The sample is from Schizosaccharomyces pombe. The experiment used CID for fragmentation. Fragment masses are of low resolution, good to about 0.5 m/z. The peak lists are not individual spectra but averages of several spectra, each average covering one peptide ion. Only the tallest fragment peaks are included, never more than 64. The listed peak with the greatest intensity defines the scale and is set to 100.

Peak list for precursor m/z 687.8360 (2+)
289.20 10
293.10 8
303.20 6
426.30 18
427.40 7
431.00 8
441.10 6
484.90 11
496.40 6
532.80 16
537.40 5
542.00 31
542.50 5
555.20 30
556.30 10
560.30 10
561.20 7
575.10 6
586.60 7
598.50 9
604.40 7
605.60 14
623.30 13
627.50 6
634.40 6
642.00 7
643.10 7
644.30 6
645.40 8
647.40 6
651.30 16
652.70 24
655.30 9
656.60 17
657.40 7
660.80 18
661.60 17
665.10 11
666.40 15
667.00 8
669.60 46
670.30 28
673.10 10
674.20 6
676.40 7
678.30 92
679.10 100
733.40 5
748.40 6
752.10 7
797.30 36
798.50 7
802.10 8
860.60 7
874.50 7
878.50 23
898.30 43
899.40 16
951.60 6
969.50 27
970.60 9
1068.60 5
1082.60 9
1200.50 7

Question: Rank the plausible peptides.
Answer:
1. EYLATLEEHNR, 99%

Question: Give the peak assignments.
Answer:
y2: 289.20
y3: 426.30
y4: 555.20
y6: 797.30
y7: 898.30
y8: 969.50
y9: 1082.60
y9(2+): 542.00
y10(2+): 623.30
b2: 293.10
b10: 1200.50
b5-H2O: 560.30
b9-H2O: 1068.60
precursor-H2O(2+): 679.10
y4 13C: 556.30
y7 13C: 899.40
y8 13C: 970.60